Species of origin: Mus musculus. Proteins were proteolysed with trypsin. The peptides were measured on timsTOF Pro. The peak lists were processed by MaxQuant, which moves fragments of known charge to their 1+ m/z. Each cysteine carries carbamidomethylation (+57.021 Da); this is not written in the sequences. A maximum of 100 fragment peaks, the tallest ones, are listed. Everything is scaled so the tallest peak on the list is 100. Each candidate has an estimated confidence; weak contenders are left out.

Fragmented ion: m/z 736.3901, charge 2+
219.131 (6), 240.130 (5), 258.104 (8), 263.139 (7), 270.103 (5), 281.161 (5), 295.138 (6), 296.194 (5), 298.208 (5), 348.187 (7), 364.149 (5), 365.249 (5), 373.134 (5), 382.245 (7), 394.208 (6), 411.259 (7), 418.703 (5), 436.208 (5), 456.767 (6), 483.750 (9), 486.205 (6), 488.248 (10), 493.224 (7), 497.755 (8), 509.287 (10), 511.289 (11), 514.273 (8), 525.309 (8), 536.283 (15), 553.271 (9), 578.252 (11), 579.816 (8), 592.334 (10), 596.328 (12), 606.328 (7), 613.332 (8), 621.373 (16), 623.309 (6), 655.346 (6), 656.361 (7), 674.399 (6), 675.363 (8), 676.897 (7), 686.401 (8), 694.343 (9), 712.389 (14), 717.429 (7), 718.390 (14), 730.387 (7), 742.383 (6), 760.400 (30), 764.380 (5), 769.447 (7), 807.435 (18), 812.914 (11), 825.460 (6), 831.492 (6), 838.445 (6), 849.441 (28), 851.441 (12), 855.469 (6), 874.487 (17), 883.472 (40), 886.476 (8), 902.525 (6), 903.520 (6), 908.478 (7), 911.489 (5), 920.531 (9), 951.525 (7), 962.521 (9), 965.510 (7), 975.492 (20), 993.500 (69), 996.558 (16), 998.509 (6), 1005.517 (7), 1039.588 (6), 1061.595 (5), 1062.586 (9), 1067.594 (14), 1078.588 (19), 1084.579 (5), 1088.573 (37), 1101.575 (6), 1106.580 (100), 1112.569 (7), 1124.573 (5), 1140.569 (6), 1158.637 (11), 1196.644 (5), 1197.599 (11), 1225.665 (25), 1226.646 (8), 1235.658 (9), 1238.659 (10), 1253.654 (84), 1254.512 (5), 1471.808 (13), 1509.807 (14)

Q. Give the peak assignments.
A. 219.131 is y(2)+, 760.400 is y(7)+, 1101.575 is y(10)+, 258.104 is b(3)+, 712.389 is b(7)+, 849.441 is b(8)+, 993.500 is b(10)+, 1106.580 is b(11)+, 1253.654 is b(12)+, 348.187 is y(3)-H2O+, 742.383 is y(7)-H2O+, 855.469 is y(8)-H2O+, 1196.644 is y(11)-H2O+, 975.492 is b(10)-H2O+, 488.248 is b(10)-H2O++, 1088.573 is b(11)-H2O+, 1235.658 is b(12)-H2O+, 1078.588 is a(11)+

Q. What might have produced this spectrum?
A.
* GEALDLLHGSLFLS (confidence 99%)